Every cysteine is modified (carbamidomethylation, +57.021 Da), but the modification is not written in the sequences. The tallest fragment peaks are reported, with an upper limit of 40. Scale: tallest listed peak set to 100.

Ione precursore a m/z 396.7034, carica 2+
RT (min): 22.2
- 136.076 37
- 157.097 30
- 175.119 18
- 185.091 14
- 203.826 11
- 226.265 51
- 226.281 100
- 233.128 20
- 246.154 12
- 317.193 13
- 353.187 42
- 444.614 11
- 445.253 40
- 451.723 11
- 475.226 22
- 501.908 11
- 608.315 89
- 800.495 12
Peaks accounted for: {"y1 +R": 175.119, "y2 +A": 246.154, "y3 +A": 317.193, "y4 +Q": 445.253, "y5 +Y": 608.315, "y6^2 +P": 353.187, "b2 +SP": 185.091, "a2": 157.097, "Imm-Y": 136.076}
Leading candidate: SPYQAAR
How sure: 99%
Modified residues: none | Molecular formula: C34H53N11O11 | Calculated monoisotopic mass: 791.3926 Da | Error: -0.4 ppm | Explained intensity: 54% | Bonds covered: 6 of 6 | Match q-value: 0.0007 | Protein's organism: Chlamydomonas reinhardtii | Stretches of unproven order: none

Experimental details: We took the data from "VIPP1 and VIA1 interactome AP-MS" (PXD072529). Species in the dataset: Synechocystis sp. PCC 6803 and Chlamydomonas reinhardtii. Sample details: extract: co-immunoprecipitation eluate, in-gel trypsin digest. Proteins were proteolysed with trypsin. The method of fragmentation was HCD.